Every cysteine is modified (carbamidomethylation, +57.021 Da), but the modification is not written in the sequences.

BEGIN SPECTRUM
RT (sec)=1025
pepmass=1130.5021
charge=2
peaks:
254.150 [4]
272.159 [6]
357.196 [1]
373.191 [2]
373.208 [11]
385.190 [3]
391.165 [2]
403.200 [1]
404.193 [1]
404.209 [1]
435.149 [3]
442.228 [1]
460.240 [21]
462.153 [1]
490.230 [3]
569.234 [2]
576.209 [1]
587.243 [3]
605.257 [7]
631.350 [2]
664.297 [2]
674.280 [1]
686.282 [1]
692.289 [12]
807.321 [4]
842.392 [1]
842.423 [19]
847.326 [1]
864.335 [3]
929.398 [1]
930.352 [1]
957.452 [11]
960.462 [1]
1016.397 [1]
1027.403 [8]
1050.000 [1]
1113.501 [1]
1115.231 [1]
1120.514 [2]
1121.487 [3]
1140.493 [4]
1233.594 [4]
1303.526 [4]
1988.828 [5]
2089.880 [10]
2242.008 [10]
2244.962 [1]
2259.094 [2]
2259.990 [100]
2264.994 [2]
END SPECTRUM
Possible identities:
1. AVTMSDSN(+0.98)GYIYDPDGISPEK: 0.98
Mods: deamidation on N8 | Formula: C97H146N22O38S | Mass error: +0.3 ppm | Cleavages seen: 14 of 20 | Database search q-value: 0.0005 | Observed mass: 2258.990 Da
Peaks accounted for: b3-H2O = 254.150 | b3 = 272.159 | y3 = 373.208 | b4-H2O = 385.190 | b4 = 403.200 | y4-H2O = 442.228 | y4 = 460.240 | b5 = 490.230 | b6-H2O = 587.243 | b6 = 605.257 | a7 = 664.297 | b7-H2O = 674.280 | b7 = 692.289 | b8 = 807.321 | y8 = 842.423 | b9 = 864.335 | y17(2+) = 929.398 | y9 = 957.452 | b10 = 1027.403 | y10 = 1120.514 | precursor-H2O(2+) = 1121.487 | b11 = 1140.493 | y11 = 1233.594 | b12 = 1303.526 | y18 = 1988.828 | y19 = 2089.880 | precursor = 2259.990

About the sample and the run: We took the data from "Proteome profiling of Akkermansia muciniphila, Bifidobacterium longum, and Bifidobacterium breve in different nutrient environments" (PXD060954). Organism(s): Akkermansia muciniphila ATCC BAA-835. Sample conditions: strain: ATCC BAA-835; treatment: monoculture; medium: BHI base medium; material: cell pellet; time: 24 h. enzyme=trypsin. Measurements were performed with timsTOF Pro as the instrument.